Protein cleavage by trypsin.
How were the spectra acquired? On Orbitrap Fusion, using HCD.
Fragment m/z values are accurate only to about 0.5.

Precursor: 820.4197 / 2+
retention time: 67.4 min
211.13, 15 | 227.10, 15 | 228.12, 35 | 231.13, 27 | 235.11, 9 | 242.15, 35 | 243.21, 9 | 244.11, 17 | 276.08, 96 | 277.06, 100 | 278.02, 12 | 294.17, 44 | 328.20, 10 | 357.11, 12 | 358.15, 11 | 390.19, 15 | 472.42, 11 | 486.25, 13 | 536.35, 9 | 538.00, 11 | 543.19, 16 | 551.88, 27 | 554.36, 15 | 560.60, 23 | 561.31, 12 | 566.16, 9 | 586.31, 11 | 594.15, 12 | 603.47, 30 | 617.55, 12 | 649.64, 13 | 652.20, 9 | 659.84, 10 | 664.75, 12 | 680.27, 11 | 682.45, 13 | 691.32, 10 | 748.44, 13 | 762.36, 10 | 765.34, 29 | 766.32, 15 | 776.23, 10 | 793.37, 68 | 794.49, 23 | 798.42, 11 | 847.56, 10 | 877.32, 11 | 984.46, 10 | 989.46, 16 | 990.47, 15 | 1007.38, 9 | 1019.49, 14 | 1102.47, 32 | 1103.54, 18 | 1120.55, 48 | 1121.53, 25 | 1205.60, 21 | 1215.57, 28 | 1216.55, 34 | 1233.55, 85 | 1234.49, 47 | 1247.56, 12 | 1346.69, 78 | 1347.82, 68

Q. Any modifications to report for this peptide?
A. No, none to report.

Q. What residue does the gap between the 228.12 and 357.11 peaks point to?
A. Gap: 128.99 | Match: glutamate (E) | Residue mass: 129.04

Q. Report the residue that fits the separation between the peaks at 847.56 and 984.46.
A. A gap of 136.90 fits histidine (H), residue mass 137.06.

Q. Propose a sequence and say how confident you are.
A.
1. INEEVAHPETLLQF: 99%

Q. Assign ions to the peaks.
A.
  211.13 b2-NH3
  228.12 b2
  276.08 y2-H2O
  294.17 y2
  357.11 b3
  390.19 y3-NH3
  486.25 b4
  765.34 a7
  793.37 b7
  794.49 b7 iso1
  847.56 y7
  984.46 y8
  1019.49 b9
  1102.47 b10-H2O
  1120.55 b10
  1121.53 b10 iso1
  1205.60 a11
  1215.57 b11-H2O
  1216.55 b11-NH3
  1233.55 b11
  1234.49 b11 iso1
  1346.69 b12
  1347.82 b12 iso1